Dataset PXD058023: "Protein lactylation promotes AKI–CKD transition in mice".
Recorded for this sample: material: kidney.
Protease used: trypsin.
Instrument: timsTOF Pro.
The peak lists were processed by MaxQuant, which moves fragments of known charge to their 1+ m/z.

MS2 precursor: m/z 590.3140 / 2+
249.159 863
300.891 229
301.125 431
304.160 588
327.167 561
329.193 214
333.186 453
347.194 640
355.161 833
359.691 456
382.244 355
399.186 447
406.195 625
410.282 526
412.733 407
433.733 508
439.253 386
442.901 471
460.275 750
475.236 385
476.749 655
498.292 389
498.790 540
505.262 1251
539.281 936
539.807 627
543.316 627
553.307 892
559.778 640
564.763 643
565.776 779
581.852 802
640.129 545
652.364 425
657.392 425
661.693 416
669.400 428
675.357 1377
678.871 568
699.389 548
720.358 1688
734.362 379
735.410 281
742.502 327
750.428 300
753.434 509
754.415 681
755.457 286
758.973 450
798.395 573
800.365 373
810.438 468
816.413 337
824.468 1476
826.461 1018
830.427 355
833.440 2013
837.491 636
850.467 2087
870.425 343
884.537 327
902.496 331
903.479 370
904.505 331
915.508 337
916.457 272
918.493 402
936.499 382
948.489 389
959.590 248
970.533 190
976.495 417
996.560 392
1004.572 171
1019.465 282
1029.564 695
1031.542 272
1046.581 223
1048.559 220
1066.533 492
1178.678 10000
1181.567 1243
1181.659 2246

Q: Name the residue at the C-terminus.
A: N, asparagine.

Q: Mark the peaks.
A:
| m/z | ion |
|---|---|
| 347.194 | y2 +K(+86.04)N |
| 460.275 | y3 +L |
| 675.357 | y5 +SQ |
| 903.479 | y7 +EV |
| 1066.533 | y8 +Y |
| 406.195 | b3 +LYE |
| 505.262 | b4 +V |
| 720.358 | b6 +SQ |
| 833.440 | b7 +L |
| 816.413 | b7-NH3 |
| 1029.564 | b8-H2O |
| 249.159 | a2 |

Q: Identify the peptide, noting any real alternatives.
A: LYEVSQLK(+86.04)N - 90%

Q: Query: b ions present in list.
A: b3, b4, b6 and b7.

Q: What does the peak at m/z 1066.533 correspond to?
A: The peak at m/z 1066.533 is the ion y8, which here means the last 8 residues (YEVSQLKN), charge 1+.